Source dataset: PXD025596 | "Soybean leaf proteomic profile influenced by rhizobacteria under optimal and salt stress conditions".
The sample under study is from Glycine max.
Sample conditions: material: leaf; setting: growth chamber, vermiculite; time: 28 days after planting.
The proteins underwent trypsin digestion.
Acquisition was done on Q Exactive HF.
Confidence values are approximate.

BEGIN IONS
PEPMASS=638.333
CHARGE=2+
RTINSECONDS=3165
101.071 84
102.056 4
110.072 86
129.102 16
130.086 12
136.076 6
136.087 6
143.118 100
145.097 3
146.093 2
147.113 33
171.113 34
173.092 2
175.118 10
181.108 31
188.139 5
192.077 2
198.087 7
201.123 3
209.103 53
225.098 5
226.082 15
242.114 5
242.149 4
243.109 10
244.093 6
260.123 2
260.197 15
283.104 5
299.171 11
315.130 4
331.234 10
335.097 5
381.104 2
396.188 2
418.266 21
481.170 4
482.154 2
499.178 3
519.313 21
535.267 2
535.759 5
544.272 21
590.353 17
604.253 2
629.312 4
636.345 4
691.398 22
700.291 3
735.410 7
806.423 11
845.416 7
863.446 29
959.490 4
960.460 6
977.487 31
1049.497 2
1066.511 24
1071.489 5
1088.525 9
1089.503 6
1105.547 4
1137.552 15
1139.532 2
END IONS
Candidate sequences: {"GLQNGDTATSAIK": "99%"}
PTMs: none
Chemical formula: C52H90N16O21
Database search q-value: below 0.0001
Measured neutral mass: 1274.651 Da
Stretches of unproven order: G1-L2
Peak identities:
imm Q: 101.071
y_1-H2O: 129.102
y_1-NH3: 130.086
a_2: 143.118
int. TA-CO: 145.097
y_1: 147.113
b_2: 171.113
int. TA: 173.092
int. ATS-H2O: 242.114
int. LQ: 242.149
int. QN: 243.109
int. ATS: 260.123
y_2: 260.197
b_3: 299.171
y_3: 331.234
b_4-NH3: 396.188
y_4: 418.266
y_5: 519.313
y_11-H2O 2+: 544.272
y_6: 590.353
y_7: 691.398
y_8: 806.423
y_9: 863.446
y_10-NH3: 960.460
y_10: 977.487
y_11-NH3: 1088.525
y_11: 1105.547
Further peaks fit a co-eluting peptide: HASDEVYLGQR, charge 2, m/z 637.81; its peaks: y_1 175.118, b_2 209.103, y_5 636.345, y_6 735.410, y_9 1066.511, y_10 1137.552